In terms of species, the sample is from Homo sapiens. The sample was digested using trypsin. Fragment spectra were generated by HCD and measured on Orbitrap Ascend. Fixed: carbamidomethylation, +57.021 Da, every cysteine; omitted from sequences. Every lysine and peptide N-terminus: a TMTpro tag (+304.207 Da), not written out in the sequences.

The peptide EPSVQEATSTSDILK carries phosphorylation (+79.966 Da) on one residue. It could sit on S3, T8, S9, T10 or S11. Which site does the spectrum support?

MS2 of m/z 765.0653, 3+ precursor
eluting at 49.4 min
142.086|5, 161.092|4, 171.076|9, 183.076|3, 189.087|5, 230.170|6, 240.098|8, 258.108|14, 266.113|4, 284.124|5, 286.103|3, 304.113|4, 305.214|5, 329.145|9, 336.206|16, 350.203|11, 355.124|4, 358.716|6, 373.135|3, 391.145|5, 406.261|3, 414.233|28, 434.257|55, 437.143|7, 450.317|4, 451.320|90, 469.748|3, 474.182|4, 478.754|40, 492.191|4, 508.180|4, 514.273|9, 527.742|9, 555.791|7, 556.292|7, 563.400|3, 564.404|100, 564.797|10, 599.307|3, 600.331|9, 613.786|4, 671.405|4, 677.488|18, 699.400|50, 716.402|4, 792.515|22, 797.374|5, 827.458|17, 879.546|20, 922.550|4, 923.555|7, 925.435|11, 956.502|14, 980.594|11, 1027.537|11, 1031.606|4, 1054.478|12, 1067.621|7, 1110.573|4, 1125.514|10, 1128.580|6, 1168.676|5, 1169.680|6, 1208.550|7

The fragment evidence, b5 at 925.435, b6 at 1054.478 and b7 at 1125.514, agrees with S3 but not with T8. Take b5 at 925.435, b6 at 1054.478 and b7 at 1125.514: this evidence fits S3 and not S9. Agreement with b5 at 925.435, y6 at 980.594 and b6 at 1054.478 is found for S3 but not for T10. S3 carries the modification: EPS[Phospho]VQEATSTSDILK.

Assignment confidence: 0.99
Annotated peaks: 161.092 (internal-TS-CO), 171.076 (internal-TS-H2O), 189.087 (internal-TS), 240.098 (internal-QE-H2O), 258.108 (internal-QE), 286.103 (internal-TSD-H2O), 304.113 (internal-TSD), 305.214 (intact tag), 329.145 (internal-QEA), 391.145 (internal-STSD), 406.261 (a1), 434.257 (b1), 451.320 (y1), 564.404 (y2), 600.331 (b3-H3PO4), 677.488 (y3), 699.400 (b4-H3PO4), 792.515 (y4), 797.374 (b4), 827.458 (b5-H3PO4), 879.546 (y5), 925.435 (b5), 956.502 (b6-H3PO4), 980.594 (y6), 1027.537 (b7-H3PO4), 1054.478 (b6), 1067.621 (y7), 1125.514 (b7), 1128.580 (b8-H3PO4), 1168.676 (y8), 1169.680 (y8 13C), 1208.550 (b8-H2O)